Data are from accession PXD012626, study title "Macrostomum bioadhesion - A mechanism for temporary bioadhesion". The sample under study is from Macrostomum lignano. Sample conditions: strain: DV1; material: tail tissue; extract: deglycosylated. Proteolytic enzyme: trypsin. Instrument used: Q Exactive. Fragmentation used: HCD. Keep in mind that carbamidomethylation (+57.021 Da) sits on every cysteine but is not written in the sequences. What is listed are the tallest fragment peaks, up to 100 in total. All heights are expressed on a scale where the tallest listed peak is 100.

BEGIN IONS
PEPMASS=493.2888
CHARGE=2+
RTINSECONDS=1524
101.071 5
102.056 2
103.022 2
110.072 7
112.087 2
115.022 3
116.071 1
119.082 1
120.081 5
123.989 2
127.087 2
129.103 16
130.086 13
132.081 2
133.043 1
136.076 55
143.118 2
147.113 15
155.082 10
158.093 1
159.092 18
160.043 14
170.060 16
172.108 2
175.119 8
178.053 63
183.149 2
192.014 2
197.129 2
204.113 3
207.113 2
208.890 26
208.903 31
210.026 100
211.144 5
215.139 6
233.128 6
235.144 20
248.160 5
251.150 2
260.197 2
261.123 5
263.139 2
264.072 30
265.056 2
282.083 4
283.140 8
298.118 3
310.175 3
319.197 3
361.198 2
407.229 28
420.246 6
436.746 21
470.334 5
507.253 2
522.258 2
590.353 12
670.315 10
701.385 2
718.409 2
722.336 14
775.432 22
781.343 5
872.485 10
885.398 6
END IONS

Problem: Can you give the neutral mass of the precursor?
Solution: In daltons, 984.563, from (m/z − 1.00728) × 2.

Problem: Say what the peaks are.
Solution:
m/z 147.113: y1
m/z 248.160: y2
m/z 319.197: y3
m/z 420.246: y4
m/z 590.353: y6
m/z 718.409: y7
m/z 775.432: y8
m/z 872.485: y9
m/z 436.746: y9++
m/z 211.144: b2
m/z 129.103: y1-H2O
m/z 130.086: y1-NH3
m/z 701.385: y7-NH3
m/z 183.149: a2
m/z 101.071: Q immonium

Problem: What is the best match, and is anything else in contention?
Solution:
#1 IPGQGLTATK, probability 99%
Another precursor seems to contribute: VYAEDPYK (2+), giving b2 263.139, y2 310.175, y3 407.229, y4 522.258, y6 722.336, y7 885.398